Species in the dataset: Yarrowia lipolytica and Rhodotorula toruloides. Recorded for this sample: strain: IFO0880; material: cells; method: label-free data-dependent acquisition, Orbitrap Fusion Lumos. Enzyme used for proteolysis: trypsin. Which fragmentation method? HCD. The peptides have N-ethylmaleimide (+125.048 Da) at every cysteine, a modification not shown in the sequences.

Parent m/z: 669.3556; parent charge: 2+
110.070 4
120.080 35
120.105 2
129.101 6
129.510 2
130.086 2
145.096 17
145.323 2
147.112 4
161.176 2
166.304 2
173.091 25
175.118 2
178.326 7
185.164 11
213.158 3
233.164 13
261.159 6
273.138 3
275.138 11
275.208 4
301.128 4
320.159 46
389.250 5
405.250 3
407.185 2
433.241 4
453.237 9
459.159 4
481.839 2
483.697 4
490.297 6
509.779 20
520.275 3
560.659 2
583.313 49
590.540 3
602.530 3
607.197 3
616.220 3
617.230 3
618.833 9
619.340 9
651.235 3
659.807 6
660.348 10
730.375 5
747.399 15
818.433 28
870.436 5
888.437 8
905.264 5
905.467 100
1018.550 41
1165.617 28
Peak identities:
| m/z | ion |
|---|---|
| 147.112 | y1 |
| 275.208 | y2 |
| 389.250 | y3 |
| 490.297 | y4 |
| 619.340 | y5 |
| 747.399 | y6 |
| 818.433 | y7 |
| 905.467 | y8 |
| 453.237 | y8(2+) |
| 1018.550 | y9 |
| 509.779 | y9(2+) |
| 1165.617 | y10 |
| 583.313 | y10(2+) |
| 618.833 | y11(2+) |
| 173.091 | b2 |
| 320.159 | b3 |
| 433.241 | b4 |
| 520.275 | b5 |
| 129.101 | y1-H2O |
| 130.086 | y1-NH3 |
| 730.375 | y6-NH3 |
| 888.437 | y8-NH3 |
| 145.096 | a2 |
| 405.250 | a4 |
| 660.348 | precursor-H2O(2+) |
| 233.164 | internal FL-CO |
| 261.159 | internal FL |
| 120.080 | F immonium |
Proposed sequence: TAFLSAQETNKK - 99%
PTMs: none; Theoretical neutral mass: 1336.6987 Da; Bonds covered: 11 of 11; Neutral mass: 1336.697 Da